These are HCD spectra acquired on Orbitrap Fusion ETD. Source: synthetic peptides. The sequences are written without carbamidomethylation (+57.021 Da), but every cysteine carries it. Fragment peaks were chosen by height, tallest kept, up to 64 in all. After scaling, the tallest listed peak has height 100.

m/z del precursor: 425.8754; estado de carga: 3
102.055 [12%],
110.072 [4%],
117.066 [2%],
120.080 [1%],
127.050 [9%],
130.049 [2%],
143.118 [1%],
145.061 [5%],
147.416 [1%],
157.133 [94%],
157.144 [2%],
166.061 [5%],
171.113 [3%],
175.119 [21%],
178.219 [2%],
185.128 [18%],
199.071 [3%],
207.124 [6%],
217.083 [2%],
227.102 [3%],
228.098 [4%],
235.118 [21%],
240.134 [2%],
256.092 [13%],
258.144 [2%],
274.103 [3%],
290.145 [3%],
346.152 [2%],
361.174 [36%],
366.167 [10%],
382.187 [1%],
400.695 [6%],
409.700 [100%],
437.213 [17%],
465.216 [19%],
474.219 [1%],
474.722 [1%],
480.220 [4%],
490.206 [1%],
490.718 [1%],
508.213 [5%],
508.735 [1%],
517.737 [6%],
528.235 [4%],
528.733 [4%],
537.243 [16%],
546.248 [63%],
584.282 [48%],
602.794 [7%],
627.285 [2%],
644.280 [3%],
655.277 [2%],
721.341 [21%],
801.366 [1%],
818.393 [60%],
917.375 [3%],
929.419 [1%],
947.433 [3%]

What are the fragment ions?
102.055 (imm. E), 110.072 (imm. H), 117.066 (int(GS-28)), 120.080 (imm. F), 127.050 (int(GS-18)), 143.118 (int(LG-28)), 145.061 (int(GS)), 157.133 (a2), 171.113 (int(LG)), 175.119 (y1), 185.128 (b2), 199.071 (int(SE-18)), 207.124 (int(PH-28)), 217.083 (int(SE)), 227.102 (int(EP)), 235.118 (int(PH)), 240.134 (int(LGS-18)), 256.092 (int(GSE-18)), 258.144 (int(LGS)), 274.103 (int(GSE)), 290.145 (y2), 361.174 (y5(2+)), 382.187 (int(PHF)), 400.695 (y6-18(2+)), 409.700 (y6(2+)), 437.213 (y3), 465.216 (y7-18(2+)), 474.219 (y7(2+)), 474.722 (y7(2+) iso1), 508.735 (y8-18(2+)), 517.737 (y8(2+)), 537.243 (y9-18(2+)), 546.248 (y9(2+)), 584.282 (y4), 602.794 (y10(2+)), 644.280 (int(PHFFD)), 721.341 (y5), 801.366 (y6-17), 818.393 (y6), 929.419 (y7-18), 947.433 (y7)

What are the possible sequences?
{"ALGSEPHFFDR": "99%"}

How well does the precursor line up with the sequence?
Theory gives m/z 425.8754; the error is then 0.0 ppm.

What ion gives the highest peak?
The ion at m/z 409.700 is y6(2+), corresponding to the last 6 residues (PHFFDR), charge 2+.

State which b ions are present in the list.
b2.